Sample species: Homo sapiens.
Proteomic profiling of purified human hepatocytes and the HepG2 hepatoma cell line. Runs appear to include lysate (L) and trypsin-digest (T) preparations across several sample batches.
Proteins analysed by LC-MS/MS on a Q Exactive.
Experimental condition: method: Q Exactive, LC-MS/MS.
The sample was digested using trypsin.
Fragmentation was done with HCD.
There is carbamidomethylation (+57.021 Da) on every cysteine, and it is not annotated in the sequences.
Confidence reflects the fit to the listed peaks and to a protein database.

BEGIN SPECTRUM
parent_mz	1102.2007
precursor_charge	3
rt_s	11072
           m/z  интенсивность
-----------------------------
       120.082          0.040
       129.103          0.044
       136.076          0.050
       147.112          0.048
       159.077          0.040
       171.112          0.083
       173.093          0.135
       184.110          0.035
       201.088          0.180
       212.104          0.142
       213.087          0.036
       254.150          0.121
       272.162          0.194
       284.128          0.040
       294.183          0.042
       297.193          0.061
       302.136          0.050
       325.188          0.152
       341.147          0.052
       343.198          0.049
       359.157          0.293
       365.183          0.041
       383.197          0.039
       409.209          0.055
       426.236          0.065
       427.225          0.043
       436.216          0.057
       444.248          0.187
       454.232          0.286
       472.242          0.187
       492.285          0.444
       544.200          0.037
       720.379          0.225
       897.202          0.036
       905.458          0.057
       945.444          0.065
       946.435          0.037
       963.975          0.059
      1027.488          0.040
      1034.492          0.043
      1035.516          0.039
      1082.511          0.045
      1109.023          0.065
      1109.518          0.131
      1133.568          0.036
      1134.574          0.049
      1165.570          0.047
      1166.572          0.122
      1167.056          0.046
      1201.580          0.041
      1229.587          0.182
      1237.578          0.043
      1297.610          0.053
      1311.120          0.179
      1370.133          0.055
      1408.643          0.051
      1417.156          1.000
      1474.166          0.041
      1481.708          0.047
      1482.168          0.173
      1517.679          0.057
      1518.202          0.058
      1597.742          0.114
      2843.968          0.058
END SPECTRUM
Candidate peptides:
1. IGTAEPDYGALYEGRNPGFYVEANPMPTFK - almost certain
Modifications: none
Formula: C151H218N36O46S
Monoisotopic mass: 3303.5547 Da
Error: +7.7 ppm
Intensity explained: 77%
Cleavages seen: 17 of 29
Organism: Homo sapiens
Precursor neutral mass: 3303.580 Da
Residues whose order the peaks leave open: I1-G2, P6-D7, G9-A10, E13-N16, P17-Y20, A23-N24, P25-M26, P27-T28
Annotated peaks:
120.08	F immonium
129.10	y1-H2O
136.08	Y immonium
147.11	y1
159.08	int. GT
171.11	b2
173.09	int. TA
184.11	int. NP-CO
201.09	int. AE
212.10	int. NP
213.09	int. PD
254.15	b3-H2O
272.16	b3
294.18	y2
302.14	int. TAE
325.19	b4-H2O
343.20	b4
359.16	int. GTAE
444.25	a5
454.23	b5-H2O
472.24	b5
492.29	y4
720.38	y6
905.46	y8
1027.49	y18^2+
1034.49	y9
1109.02	y19^2+
1109.52	y19^2+ isotope
1133.57	y10
1134.57	y10 isotope
1165.57	y20^2+
1229.59	y22^2+
1311.12	y23^2+
1408.64	y25-NH3^2+
1417.16	y25^2+
1481.71	y26^2+
1597.74	y14